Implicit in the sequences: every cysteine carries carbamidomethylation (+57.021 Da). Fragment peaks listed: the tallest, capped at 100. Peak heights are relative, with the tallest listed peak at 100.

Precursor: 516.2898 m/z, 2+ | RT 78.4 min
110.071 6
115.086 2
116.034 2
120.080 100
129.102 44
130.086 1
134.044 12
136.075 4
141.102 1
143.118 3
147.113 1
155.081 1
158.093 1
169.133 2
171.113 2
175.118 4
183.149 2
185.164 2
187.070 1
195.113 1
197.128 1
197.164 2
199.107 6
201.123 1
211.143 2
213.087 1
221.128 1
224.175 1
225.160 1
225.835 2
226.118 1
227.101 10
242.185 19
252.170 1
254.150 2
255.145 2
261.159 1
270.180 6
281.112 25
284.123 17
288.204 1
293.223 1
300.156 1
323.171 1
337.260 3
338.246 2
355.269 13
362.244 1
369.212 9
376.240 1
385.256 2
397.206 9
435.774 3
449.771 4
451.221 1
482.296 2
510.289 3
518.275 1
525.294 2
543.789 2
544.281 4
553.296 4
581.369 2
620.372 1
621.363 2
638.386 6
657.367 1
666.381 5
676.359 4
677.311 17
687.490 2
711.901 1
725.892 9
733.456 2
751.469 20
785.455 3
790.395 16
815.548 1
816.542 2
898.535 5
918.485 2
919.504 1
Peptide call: LKIPEGLFD (very high, 99%)
Calculated monoisotopic mass: 1030.5699 Da
Precursor mass error: -4.7 ppm
Explained intensity: 66%
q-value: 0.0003
Source protein: Actin-like protein 6A (ACTL6A, O96019)
Precursor neutral mass: 1030.565 Da
Residues whose order the peaks leave open: P4-E5
Matched peaks: imm F (120.08), y2+ (281.11), b7+ (751.47), b2+ (242.19), y6+ (677.31), int PEG (284.12), y7+ (790.40), b3+ (355.27), y1+ (134.04), int PE (227.10), int IPEG (397.21), b6+ (638.39), int PE-CO (199.11), b8+ (898.54), b8++ (449.77), b3-H2O+ (337.26), int GL-CO (143.12), int IP-CO (183.15), int IP (211.14), y1-H2O+ (116.03), y8+ (918.49), b7-H2O+ (733.46), b5+ (581.37), b6-NH3+ (621.36), int GL (171.11), b3-NH3+ (338.25), b2-H2O+ (224.18), b7++ (376.24), b6-H2O+ (620.37), int LF (261.16), int EGL (300.16), y4+ (451.22), b2-NH3+ (225.16), int EG (187.07)

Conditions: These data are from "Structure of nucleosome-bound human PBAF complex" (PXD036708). The sample is from Homo sapiens. Conditions of this sample: strain: Expi293F; material: purified recombinant PBAF complex bound to acetylated nucleosome; treatment: DSS cross-linking with ADP-BeF3. Protease used: trypsin. Precursors were fragmented using HCD; instrument: Q Exactive.